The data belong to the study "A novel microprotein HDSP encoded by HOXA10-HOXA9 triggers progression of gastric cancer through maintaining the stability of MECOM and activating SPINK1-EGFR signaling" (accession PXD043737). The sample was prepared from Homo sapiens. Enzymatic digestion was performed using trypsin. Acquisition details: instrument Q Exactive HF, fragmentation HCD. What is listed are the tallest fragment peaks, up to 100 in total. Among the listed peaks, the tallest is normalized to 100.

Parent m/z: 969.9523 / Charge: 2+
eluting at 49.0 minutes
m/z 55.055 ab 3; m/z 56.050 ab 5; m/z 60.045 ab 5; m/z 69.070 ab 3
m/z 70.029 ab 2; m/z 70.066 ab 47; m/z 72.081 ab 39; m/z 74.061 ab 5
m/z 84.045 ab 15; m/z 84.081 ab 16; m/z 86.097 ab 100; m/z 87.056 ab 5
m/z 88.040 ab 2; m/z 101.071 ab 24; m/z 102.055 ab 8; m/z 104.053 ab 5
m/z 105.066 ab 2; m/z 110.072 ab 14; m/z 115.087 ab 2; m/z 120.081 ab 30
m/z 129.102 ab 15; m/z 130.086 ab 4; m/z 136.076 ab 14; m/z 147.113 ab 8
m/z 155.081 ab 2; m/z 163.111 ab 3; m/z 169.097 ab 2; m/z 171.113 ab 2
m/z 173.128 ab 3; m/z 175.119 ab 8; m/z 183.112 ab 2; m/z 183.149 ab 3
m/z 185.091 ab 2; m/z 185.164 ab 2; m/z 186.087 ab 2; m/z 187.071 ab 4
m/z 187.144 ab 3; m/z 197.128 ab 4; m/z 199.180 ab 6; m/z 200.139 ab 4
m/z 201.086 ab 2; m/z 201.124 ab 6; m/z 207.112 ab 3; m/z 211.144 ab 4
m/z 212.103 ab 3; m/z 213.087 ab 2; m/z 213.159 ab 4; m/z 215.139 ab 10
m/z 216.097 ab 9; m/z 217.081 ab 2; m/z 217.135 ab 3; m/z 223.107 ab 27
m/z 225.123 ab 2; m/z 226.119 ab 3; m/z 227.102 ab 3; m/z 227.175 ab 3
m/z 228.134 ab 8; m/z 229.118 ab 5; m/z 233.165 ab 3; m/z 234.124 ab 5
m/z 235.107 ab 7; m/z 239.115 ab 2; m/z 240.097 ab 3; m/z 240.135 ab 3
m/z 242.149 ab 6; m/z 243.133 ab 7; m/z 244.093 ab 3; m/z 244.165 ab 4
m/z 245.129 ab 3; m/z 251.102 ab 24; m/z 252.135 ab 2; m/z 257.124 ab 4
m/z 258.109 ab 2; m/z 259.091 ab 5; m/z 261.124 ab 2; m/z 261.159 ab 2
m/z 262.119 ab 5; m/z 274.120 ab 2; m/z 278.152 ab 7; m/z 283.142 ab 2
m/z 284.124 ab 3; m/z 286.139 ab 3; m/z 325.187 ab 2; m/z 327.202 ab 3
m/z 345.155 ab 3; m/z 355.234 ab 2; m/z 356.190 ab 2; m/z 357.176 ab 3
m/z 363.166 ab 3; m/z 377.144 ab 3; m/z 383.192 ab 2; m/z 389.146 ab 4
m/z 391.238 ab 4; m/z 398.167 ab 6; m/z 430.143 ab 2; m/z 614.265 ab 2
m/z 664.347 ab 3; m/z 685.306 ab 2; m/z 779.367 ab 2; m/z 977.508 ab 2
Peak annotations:
mz,ion
60.05,a1
72.08,Imm-V
84.05,Imm-E-H2O
84.08,Imm-K-NH3
86.10,Imm-L/I
88.04,Imm-D
101.07,Imm-Q
102.06,Imm-E
104.05,Imm-M
120.08,Imm-F
129.10,y1-H2O
130.09,y1-NH3
136.08,Imm-Y
147.11,y1
185.16,VI-CO internal
187.07,GE internal
201.12,EV-CO internal
207.11,FS-CO internal
213.16,VI internal
216.10,SQ internal
217.14,IM-CO internal
223.11,a2
229.12,EV internal
235.11,FS internal
245.13,IM internal
251.10,b2
261.12,y2-NH3
274.12,C(pam)V internal
278.15,y2
286.14,GEV internal
345.16,FSQ-H2O internal
363.17,FSQ internal
389.15,VDC(pam) internal
391.24,y3
398.17,b3
664.35,y5
779.37,y6
977.51,y8
Best match: SYFSQYGEVVDC(pam)VIMK (99%)
Calculated mass: 1937.8903 Da
Error: -0.1 ppm
Bond coverage: 8 of 15
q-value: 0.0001
From protein: DAZ-associated protein 1 (DAZAP1, Q96EP5)
Species: Homo sapiens
Order not shown by the fragments: S1-Y2, S4-E8, C12-V13